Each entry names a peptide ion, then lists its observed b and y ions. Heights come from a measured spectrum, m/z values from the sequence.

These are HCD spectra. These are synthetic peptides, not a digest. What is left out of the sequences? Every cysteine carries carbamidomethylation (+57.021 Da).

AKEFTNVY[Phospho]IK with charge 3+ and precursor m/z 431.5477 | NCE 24
picco 147.113 int. 120 (y1+)
picco 200.139 int. 50 (b2+)
picco 260.197 int. 340 (y2+)
picco 289.153 int. 50 (b5++)
picco 301.651 int. 80 (y4++)
picco 346.174 int. 50 (b6++)
picco 358.673 int. 20 (y5++)
picco 395.708 int. 10 (b7++)
picco 409.196 int. 10 (y6++)
picco 476.250 int. 70 (b4+)
picco 503.227 int. 1000 (y3+)
picco 577.298 int. 70 (b5+)
picco 602.295 int. 340 (y4+)
picco 611.299 int. 70 (y9++)
picco 691.341 int. 180 (b6+)
picco 716.338 int. 160 (y5+)
picco 790.409 int. 30 (b7+)

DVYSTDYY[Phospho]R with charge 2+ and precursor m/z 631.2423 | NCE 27
picco 175.119 int. 50 (y1+)
picco 215.103 int. 370 (b2+)
picco 378.166 int. 140 (b3+)
picco 399.147 int. 40 (y5++)
picco 418.149 int. 60 (y2+)
picco 465.198 int. 40 (b4+)
picco 524.195 int. 280 (y7++)
picco 581.212 int. 190 (y3+)
picco 696.239 int. 320 (y4+)
picco 797.287 int. 560 (y5+)
picco 884.319 int. 1000 (y6+)
picco 1047.382 int. 720 (y7+)

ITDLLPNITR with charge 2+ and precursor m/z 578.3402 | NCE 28
picco 175.119 int. 10 (y1+)
picco 215.139 int. 140 (b2+)
picco 276.167 int. 20 (y2+)
picco 300.677 int. 10 (y5++)
picco 330.166 int. 300 (b3+)
picco 443.250 int. 270 (b4+)
picco 503.294 int. 10 (y4+)
picco 556.334 int. 70 (b5+)
picco 600.346 int. 1000 (y5+)
picco 713.430 int. 220 (y6+)
picco 826.515 int. 90 (y7+)
picco 941.541 int. 300 (y8+)
picco 1042.589 int. 110 (y9+)

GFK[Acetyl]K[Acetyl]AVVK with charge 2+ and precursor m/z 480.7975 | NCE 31
picco 147.113 int. 380 (y1+)
picco 205.097 int. 180 (b2+)
picco 246.181 int. 280 (y2+)
picco 345.250 int. 140 (y3+)
picco 375.203 int. 250 (b3+)
picco 378.753 int. 400 (y6++)
picco 416.287 int. 330 (y4+)
picco 452.287 int. 190 (y7++)
picco 545.308 int. 70 (b4+)
picco 586.392 int. 870 (y5+)
picco 616.345 int. 100 (b5+)
picco 715.414 int. 90 (b6+)
picco 756.498 int. 1000 (y6+)
picco 814.482 int. 10 (b7+)

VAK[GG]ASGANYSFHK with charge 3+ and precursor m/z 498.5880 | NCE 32
picco 147.113 int. 440 (y1+)
picco 171.113 int. 390 (b2+)
picco 259.640 int. 130 (y4++)
picco 284.172 int. 510 (y2+)
picco 341.171 int. 160 (y5++)
picco 398.193 int. 170 (y6++)
picco 413.251 int. 230 (b3+)
picco 431.240 int. 360 (y3+)
picco 462.222 int. 110 (y8++)
picco 518.272 int. 1000 (y4+)
picco 628.341 int. 160 (b6+)
picco 662.326 int. 390 (y11++)
picco 681.336 int. 840 (y5+)
picco 697.844 int. 230 (y12++)
picco 699.378 int. 210 (b7+)
picco 795.378 int. 650 (y6+)
picco 813.421 int. 130 (b8+)
picco 923.437 int. 340 (y8+)
picco 1010.469 int. 570 (y9+)
picco 1081.506 int. 560 (y10+)